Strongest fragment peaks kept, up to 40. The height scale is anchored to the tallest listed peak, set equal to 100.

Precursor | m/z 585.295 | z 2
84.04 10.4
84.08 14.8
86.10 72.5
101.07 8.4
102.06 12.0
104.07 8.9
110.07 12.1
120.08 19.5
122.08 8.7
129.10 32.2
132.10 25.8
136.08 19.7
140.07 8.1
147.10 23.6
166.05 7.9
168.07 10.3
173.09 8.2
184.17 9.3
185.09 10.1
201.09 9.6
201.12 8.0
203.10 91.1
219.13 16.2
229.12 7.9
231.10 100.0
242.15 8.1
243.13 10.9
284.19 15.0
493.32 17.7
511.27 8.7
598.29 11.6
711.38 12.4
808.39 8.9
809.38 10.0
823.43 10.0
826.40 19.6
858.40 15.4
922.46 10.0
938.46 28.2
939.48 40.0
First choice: TELDLSHNQL (confidence 95%)
Modified residues: none
Chemical formula: C49H80N14O19
Theoretical neutral mass: 1168.5724 Da
Intensity explained: 62%
Bond coverage: 6 of 9
Source protein: Transforming growth factor beta activator LRRC33 (NRROS, Q86YC3)
Location: 379-388
Observed mass: 1168.575 Da
Matched peaks:
84.04  imm E-18
86.10  imm L/I
101.07  imm Q
102.06  imm E
110.07  imm H
132.10  y1
201.12  int. LS
203.10  a2
229.12  int. LD
231.10  b2
242.15  y2-18
243.13  y2-17
511.27  y4
598.29  y5
711.38  y6
808.39  y7-18
809.38  y7-17
826.40  y7
922.46  y8-17
939.48  y8

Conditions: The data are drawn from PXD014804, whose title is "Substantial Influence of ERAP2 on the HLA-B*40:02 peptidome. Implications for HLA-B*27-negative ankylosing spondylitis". Sampled organism(s): Homo sapiens. Conditions of this sample: strain: HMy2.C1R transfected with HLA-B*40:02; material: B lymphoblastoid cells; extract: HLA class I-bound peptides (W6/32 immunoaffinity, acid elution). Peptides analyzed as is, no protease digest. Spectra were acquired by HCD fragmentation; the instrument was Q Exactive.